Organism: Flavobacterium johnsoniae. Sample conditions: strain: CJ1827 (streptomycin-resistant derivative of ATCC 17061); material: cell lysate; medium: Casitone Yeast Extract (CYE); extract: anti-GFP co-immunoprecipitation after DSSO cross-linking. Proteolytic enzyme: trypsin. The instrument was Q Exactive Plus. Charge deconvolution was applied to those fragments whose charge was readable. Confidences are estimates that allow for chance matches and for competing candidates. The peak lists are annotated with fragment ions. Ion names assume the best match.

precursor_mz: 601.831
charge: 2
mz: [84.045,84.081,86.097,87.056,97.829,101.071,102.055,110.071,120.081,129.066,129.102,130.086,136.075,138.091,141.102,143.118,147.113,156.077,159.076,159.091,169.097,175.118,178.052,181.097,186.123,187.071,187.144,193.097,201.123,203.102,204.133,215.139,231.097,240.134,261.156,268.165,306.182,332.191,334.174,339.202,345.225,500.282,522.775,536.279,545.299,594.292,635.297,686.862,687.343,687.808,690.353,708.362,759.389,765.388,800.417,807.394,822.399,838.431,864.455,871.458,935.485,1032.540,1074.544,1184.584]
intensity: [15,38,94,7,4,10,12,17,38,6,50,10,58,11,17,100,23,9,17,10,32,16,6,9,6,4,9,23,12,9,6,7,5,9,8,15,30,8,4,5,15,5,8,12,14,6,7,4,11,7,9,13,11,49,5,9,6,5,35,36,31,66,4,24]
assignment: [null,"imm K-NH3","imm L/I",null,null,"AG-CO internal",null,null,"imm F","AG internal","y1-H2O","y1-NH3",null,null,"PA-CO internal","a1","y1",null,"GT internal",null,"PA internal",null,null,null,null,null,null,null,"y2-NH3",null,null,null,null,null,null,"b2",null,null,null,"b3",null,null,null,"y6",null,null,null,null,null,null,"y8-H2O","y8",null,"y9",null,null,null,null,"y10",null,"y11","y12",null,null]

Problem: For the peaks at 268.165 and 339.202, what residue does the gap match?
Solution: With a residue mass of 71.037, alanine (A) matches the gap of 71.037.

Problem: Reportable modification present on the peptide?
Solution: Modified: yes (carbamidomethylation on the N-terminus).

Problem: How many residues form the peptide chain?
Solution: It has 13 residues.

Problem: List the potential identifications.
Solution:
  [Carbamidomethyl]-LPAVGTAGGFGAK	fairly high

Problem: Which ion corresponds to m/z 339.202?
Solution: The m/z 339.202 peak is b3, meaning the first 3 residues (LPA), charge 1+.

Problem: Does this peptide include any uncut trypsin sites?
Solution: No.

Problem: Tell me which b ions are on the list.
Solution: b2 and b3.